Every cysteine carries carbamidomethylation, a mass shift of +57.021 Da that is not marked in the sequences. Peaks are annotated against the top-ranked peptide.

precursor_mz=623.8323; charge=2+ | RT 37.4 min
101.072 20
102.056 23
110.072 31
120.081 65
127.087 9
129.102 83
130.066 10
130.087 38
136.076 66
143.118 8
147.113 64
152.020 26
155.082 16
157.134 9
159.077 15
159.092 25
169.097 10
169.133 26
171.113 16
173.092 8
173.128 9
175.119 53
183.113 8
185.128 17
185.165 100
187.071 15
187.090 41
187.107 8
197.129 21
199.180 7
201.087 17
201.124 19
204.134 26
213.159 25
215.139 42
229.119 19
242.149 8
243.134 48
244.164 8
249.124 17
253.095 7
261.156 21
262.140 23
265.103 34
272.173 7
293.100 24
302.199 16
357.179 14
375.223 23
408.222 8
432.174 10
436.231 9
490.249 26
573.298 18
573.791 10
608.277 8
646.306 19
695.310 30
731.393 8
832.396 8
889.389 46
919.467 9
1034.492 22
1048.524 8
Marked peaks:
y1 +K	147.11
y2 +D	262.14
y3 +I	375.22
y4 +D	490.25
y7 +GAL	731.39
y9 +ST	919.47
y10 +D	1034.49
b2 +IV	213.16
y1-H2O	129.10
y1-NH3	130.09
a2	185.17
internal GAL	242.15
internal GALD	357.18
Putative peptide: IVDSTGALDIDK
Conf.: very strong
Other contenders: nothing close
Mods: none
Chemical formula: C53H91N13O21
Theoretical neutral mass: 1245.6452 Da
Matched intensity: 30%
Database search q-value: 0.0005
Source protein: Dihydrolipoyl dehydrogenase (DLDH, B7FVM3)
Residues: 194-205
Observed mass: 1245.650 Da
Order taken from the database: I1-V2, S4-T5, G6-L8

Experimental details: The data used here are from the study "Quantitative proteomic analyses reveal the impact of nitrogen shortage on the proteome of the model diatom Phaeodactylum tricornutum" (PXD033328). The sample comes from Phaeodactylum tricornutum. The protease here was trypsin. Acquisition: HCD on Q Exactive HF.